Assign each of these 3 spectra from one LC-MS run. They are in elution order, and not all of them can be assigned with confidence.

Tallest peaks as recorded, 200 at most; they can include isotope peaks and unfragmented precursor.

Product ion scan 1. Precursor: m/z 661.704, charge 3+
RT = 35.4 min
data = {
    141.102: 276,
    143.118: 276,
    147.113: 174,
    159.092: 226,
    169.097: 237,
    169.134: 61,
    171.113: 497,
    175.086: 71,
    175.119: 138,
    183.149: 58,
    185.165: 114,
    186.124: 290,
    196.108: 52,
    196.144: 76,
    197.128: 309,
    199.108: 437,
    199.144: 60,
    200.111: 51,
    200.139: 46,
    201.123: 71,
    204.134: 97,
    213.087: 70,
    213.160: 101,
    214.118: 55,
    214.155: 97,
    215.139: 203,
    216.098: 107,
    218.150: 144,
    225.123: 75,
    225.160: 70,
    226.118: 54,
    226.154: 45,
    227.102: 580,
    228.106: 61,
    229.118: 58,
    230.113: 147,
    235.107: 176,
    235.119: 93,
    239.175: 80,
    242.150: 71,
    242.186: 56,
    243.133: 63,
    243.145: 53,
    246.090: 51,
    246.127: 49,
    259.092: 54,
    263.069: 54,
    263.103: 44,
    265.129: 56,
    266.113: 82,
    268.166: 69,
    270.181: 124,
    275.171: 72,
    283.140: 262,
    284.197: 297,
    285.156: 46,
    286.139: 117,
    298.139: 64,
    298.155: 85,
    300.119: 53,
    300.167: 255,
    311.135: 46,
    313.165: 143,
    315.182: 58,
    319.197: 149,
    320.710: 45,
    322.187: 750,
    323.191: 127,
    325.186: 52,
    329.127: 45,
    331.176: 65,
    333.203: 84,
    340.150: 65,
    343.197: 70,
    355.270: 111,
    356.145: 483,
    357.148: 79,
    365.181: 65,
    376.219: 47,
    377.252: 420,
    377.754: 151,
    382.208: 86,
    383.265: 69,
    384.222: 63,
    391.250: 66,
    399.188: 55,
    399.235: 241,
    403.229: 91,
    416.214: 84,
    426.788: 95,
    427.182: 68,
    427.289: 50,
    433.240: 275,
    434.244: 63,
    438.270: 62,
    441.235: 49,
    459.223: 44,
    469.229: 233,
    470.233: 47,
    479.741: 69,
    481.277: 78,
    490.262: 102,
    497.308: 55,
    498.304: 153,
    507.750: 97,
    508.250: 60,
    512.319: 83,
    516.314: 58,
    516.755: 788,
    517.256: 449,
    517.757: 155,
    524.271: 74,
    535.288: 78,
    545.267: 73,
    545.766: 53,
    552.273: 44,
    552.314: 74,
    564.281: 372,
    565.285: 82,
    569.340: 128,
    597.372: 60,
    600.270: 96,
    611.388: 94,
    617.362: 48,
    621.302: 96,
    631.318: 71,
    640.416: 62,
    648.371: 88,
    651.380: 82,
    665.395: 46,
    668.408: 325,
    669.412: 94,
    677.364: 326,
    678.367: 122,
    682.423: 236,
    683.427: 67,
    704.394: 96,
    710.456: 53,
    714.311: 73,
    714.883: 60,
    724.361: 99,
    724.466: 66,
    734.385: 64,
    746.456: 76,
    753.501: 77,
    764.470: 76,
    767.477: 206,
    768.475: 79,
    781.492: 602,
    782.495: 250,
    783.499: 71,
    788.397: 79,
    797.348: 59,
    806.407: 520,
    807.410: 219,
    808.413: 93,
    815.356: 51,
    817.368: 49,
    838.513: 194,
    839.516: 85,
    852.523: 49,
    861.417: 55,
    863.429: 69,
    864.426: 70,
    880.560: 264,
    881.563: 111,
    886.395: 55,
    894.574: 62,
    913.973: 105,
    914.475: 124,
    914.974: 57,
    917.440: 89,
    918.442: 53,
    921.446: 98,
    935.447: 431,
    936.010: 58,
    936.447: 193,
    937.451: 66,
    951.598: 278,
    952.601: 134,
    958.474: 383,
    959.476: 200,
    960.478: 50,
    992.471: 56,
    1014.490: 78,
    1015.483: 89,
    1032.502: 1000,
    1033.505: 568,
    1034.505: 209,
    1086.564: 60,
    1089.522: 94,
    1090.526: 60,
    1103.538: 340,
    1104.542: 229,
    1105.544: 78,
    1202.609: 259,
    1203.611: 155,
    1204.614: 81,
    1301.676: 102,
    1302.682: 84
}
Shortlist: {"IGLVNK(cam)VVAPEELMNTAK": 0.70}
Annotation: internal AP-CO (141.102), a2 (143.118), y1 (147.113), internal AP (169.097), b2 (171.113), internal LV-CO (185.165), internal VN-CO (186.124), internal PE-CO (199.108), internal VV (199.144), internal PE-CO isotope (200.111), y2-H2O (200.139), y2-NH3 (201.123), internal LV (213.160), internal VN (214.118), internal EL-CO (215.139), internal NT (216.098), y2 (218.150), internal EL-H2O (225.123), internal PE (227.102), internal PE isotope (228.106), internal EL (243.133), internal MN (246.090), internal EE (259.092), internal VAP (268.166), internal GLV (270.181), b3 (284.197), internal APE (298.139), internal NK(cam) (300.167), y3 (319.197), b6-NH3++ (333.203), a4 (355.270), internal PEE (356.145), internal PEE isotope (357.148), b4 (383.265), internal GLVN (384.222), b7++ (391.250), internal VNK(cam) (399.235), y4-NH3 (416.214), internal APEE (427.182), y4 (433.240), y4 isotope (434.244), y8-H2O++ (459.223), internal PEEL (469.229), internal PEEL isotope (470.233), b5 (497.308), internal VNK(cam)V (498.304), y9-H2O++ (507.750), y9-H2O++ isotope (508.250), internal LVNK(cam) (512.319), b10-NH3++ (516.314), y9++ (516.755), y9++ isotope (517.256), y9++ 2nd isotope (517.757), y10++ (552.273), y5 (564.281), y5 isotope (565.285), internal PEELM (600.270), b6-NH3 (665.395), y6 (677.364), y6 isotope (678.367), b6 (682.423), b6 isotope (683.427), internal PEELMN (714.311), a7 (753.501), b7-NH3 (764.470), b7 (781.492), b7 isotope (782.495), b7 2nd isotope (783.499), y7-H2O (788.397), y7 (806.407), y7 isotope (807.410), y7 2nd isotope (808.413), b8 (880.560), b8 isotope (881.563), y8-H2O (917.440), y8-H2O isotope (918.442), y8 (935.447), y8 isotope (936.447), y8 2nd isotope (937.451), b9 (951.598), b9 isotope (952.601), y9-H2O (1014.490), y9-NH3 (1015.483), y9 (1032.502), y9 isotope (1033.505), y9 2nd isotope (1034.505), y10 (1103.538), y10 isotope (1104.542), y10 2nd isotope (1105.544), y11 (1202.609), y11 isotope (1203.611), y11 2nd isotope (1204.614), y12 (1301.676), y12 isotope (1302.682)

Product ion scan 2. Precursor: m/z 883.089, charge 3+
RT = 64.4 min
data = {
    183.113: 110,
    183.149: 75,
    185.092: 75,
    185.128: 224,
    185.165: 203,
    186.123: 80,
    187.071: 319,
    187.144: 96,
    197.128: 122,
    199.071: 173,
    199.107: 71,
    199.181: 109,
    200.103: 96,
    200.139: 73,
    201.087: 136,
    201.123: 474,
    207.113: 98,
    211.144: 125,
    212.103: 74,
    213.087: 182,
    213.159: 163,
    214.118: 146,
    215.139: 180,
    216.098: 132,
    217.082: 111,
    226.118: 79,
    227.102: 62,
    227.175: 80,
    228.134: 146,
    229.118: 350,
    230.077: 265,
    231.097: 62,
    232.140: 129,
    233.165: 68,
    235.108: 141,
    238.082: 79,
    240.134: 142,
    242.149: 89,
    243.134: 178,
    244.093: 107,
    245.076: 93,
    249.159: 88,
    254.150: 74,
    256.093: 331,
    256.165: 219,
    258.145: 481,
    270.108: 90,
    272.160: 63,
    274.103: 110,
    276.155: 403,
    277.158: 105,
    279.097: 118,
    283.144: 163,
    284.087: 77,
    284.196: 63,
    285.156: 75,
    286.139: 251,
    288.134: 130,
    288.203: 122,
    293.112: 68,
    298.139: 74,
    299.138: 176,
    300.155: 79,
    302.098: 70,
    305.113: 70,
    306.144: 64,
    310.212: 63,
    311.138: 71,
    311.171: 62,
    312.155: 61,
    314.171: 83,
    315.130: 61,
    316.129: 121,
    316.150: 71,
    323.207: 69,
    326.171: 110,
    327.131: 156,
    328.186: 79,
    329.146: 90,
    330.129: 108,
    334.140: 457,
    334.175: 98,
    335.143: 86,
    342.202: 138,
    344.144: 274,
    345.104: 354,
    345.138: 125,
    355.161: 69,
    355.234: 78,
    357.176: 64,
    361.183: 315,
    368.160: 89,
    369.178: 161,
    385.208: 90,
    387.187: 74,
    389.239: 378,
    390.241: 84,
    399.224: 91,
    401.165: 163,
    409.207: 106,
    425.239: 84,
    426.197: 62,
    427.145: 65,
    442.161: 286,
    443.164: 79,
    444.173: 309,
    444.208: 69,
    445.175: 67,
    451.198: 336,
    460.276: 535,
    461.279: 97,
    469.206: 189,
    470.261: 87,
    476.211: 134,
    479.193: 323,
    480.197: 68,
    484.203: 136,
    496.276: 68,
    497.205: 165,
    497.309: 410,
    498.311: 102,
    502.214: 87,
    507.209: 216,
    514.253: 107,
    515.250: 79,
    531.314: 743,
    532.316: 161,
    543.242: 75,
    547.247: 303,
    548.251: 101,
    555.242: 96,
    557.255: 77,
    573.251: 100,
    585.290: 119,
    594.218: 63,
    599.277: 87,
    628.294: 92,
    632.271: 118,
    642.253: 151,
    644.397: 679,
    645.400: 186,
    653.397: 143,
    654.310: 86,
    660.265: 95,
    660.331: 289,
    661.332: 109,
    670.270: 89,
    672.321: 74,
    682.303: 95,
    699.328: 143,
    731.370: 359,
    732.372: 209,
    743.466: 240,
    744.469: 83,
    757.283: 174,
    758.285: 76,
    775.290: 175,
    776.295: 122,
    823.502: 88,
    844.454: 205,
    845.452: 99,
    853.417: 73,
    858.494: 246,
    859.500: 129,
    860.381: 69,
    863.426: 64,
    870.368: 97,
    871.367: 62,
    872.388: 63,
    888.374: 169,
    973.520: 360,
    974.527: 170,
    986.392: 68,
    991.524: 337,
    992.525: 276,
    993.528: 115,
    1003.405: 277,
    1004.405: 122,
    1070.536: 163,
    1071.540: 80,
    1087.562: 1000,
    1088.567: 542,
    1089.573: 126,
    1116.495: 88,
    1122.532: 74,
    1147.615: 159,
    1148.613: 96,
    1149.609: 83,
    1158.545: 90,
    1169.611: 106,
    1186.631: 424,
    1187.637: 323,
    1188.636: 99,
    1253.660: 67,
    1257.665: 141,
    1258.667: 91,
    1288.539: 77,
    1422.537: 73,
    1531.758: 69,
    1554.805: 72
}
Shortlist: {"EGFYYDIDLGDTAVNDDVIAAIEK as its M+1 isotope": 0.99}
Formula: C118H176N26O43
Bonds covered: 20 of 23
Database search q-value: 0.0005
Species: Roseburia intestinalis
Annotation: b2 (187.071), internal TAV-H2O (254.150), internal GDT-H2O (256.093), internal IAA (256.165), y2-H2O (258.145), internal TAV (272.160), internal GDT (274.103), y2 (276.155), y2 isotope (277.158), internal VIA (284.196), internal AVN (285.156), internal DLG (286.139), a3 (306.144), internal AIE (314.171), b3-H2O (316.129), internal DVI (328.186), internal VND (329.146), internal DDV (330.129), b3 (334.140), b3 isotope (335.143), internal IDL (342.202), internal DID (344.144), internal NDD (345.104), internal GDTA (345.138), internal VIAA (355.234), internal GFY (368.160), internal AAIE (385.208), internal LGDT (387.187), y3 (389.239), y3 isotope (390.241), internal IDLG (399.224), internal DLGD (401.165), internal YYD (442.161), internal YYD isotope (443.164), internal VNDD (444.173), internal VNDD isotope (445.175), y4 (460.276), y4 isotope (461.279), a4 (469.206), b4-H2O (479.193), b4-H2O isotope (480.197), b4 (497.205), internal YDID (507.209), y5 (531.314), y5 isotope (532.316), internal YYDI (555.242), a5 (632.271), b5-H2O (642.253), y6 (644.397), y6 isotope (645.400), b5 (660.265), y7 (743.466), y7 isotope (744.469), b6-H2O (757.283), b6-H2O isotope (758.285), b6 (775.290), b6 isotope (776.295), y8 (858.494), y8 isotope (859.500), a7 (860.381), b7-H2O (870.368), b7-H2O isotope (871.367), b7 (888.374), y9 (973.520), y9 isotope (974.527), b8 (1003.405), b8 isotope (1004.405), y10-NH3 (1070.536), y10-NH3 isotope (1071.540), y10 (1087.562), y10 isotope (1088.567), y10 2nd isotope (1089.573), b9 (1116.495), y11-NH3 (1169.611), y11 (1186.631), y11 isotope (1187.637), y11 2nd isotope (1188.636), y12 (1257.665), y12 isotope (1258.667), b11 (1288.539)

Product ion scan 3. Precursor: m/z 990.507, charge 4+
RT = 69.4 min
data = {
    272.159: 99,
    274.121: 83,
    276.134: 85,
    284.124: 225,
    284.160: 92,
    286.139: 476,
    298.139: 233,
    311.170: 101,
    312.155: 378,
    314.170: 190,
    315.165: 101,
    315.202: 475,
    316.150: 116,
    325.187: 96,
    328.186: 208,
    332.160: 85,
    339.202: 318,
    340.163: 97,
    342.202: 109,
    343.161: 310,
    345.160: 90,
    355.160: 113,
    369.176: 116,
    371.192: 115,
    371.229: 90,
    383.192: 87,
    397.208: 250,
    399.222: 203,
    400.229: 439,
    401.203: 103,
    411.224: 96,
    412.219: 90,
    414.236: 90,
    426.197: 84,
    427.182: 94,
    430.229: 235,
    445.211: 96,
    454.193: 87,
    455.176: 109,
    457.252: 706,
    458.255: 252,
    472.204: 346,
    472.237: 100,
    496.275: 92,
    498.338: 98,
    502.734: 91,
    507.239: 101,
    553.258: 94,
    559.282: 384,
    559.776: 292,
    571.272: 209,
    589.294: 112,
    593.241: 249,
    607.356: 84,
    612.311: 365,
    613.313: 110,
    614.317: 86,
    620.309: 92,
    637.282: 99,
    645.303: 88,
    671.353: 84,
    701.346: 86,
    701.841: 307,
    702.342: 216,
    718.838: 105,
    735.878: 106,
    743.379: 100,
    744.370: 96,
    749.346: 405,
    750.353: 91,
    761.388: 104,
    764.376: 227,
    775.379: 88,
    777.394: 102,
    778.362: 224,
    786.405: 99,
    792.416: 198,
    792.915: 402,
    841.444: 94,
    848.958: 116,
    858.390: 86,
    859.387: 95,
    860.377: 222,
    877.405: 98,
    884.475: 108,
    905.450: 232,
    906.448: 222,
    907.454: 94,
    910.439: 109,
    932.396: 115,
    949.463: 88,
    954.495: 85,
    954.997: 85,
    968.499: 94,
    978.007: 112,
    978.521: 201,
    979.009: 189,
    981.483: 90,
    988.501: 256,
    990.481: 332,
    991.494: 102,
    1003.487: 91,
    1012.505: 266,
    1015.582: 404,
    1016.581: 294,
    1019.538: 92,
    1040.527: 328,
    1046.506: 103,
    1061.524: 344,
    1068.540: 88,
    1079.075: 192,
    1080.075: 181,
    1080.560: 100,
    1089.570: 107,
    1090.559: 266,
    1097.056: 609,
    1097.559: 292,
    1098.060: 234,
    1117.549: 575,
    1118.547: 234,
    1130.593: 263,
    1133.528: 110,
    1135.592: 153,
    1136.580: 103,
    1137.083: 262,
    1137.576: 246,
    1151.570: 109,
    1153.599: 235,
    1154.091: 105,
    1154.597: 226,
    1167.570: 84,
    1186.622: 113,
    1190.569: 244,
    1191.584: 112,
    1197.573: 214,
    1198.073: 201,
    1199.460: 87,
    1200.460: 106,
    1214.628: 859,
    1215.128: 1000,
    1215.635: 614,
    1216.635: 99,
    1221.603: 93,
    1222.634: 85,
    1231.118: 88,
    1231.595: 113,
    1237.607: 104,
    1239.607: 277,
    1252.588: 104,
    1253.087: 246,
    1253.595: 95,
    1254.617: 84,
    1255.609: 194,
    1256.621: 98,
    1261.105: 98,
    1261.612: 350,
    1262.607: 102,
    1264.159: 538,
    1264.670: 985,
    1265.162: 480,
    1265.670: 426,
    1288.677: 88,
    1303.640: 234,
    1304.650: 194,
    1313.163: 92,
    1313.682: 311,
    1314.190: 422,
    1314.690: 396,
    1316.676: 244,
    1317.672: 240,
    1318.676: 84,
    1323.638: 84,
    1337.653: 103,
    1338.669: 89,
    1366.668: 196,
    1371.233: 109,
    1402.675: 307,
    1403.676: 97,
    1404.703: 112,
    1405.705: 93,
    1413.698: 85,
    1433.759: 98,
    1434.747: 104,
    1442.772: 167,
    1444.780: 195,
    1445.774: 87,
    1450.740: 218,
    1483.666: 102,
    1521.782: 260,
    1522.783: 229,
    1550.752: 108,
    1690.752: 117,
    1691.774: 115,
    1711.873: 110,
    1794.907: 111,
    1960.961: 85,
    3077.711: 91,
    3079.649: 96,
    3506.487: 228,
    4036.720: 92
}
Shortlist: {"TVKEEGKDNNLLELIAADPEFNLTLEALQSTMDPAK as its M+1 isotope": 0.65, "TVKEEGKDNNLLELIAADPEFN(deam)LTLEALQSTMDPAK": 0.25}
Species: Roseburia intestinalis
Annotation, assuming the first: y3 (315.202), y4-H2O (412.219), y4 (430.229), b12++ (671.353), b13++ (735.878), y7 (749.346), y7 isotope (750.353), b14++ (792.416), b14++ isotope (792.915), b15++ (848.958), y8-NH3 (860.377), y8 (877.405), b16++ (884.475), b18-H2O++ (968.499), y10 (1061.524), b20++ (1090.559), y11 (1190.569), y13 (1404.703), y13 isotope (1405.705)

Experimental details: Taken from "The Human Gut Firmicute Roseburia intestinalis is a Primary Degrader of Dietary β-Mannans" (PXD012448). This sample is of Roseburia intestinalis L1-82 origin. Sample conditions: strain: L1-82; genome: PRJNA30005; medium: YCFA with 0.5% glucose; time: mid-exponential phase. Cleaved with trypsin. Instrument: Q Exactive (fragmentation by HCD).